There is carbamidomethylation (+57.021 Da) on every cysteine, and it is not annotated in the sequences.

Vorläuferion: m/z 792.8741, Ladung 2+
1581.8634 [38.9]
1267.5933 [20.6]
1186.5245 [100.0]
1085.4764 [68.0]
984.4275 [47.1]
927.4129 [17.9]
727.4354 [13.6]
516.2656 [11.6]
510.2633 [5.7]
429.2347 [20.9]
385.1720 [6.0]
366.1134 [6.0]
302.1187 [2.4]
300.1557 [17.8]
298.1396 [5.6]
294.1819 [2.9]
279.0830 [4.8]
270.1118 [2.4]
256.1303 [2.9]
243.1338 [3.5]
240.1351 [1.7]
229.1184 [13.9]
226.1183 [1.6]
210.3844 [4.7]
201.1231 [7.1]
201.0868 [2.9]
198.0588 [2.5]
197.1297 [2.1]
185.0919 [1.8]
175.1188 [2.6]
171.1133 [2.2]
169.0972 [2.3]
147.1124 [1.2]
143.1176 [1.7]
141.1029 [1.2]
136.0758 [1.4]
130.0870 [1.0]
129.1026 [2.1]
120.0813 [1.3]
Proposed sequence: DLAVTTGGSGSESEFK
Certainty: near certain, 99%
Also possible: none
Calculated monoisotopic mass: 1583.7315 Da | Explained intensity: 67% | Cleavages seen: 8 of 15 | Organism: Chlamydomonas reinhardtii | Precursor neutral mass: 1583.734 Da | Order not fixed by the main ion series: D1-L2, G8-E14
Ions assigned:
1581.8634 [38.9] = ?
1267.5933 [20.6] = y13-H2O
1186.5245 [100.0] = y12
1085.4764 [68.0] = y11
984.4275 [47.1] = y10
927.4129 [17.9] = y9
727.4354 [13.6] = ?
516.2656 [11.6] = ?
510.2633 [5.7] = ?
429.2347 [20.9] = ?
385.1720 [6.0] = ?
366.1134 [6.0] = ?
302.1187 [2.4] = ?
300.1557 [17.8] = b3
298.1396 [5.6] = ?
294.1819 [2.9] = y2
279.0830 [4.8] = ?
270.1118 [2.4] = ?
256.1303 [2.9] = ?
243.1338 [3.5] = ?
240.1351 [1.7] = ?
229.1184 [13.9] = b2
226.1183 [1.6] = ?
210.3844 [4.7] = ?
201.1231 [7.1] = a2
201.0868 [2.9] = ?
198.0588 [2.5] = ?
197.1297 [2.1] = ?
185.0919 [1.8] = ?
175.1188 [2.6] = ?
171.1133 [2.2] = internal-AV
169.0972 [2.3] = ?
147.1124 [1.2] = y1
143.1176 [1.7] = internal-AV-CO
141.1029 [1.2] = ?
136.0758 [1.4] = ?
130.0870 [1.0] = y1-NH3
129.1026 [2.1] = y1-H2O
120.0813 [1.3] = immonium F

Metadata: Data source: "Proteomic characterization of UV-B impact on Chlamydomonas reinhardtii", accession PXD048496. Species sampled: Chlamydomonas reinhardtii. Protein cleavage by trypsin. Spectra from Q Exactive HF.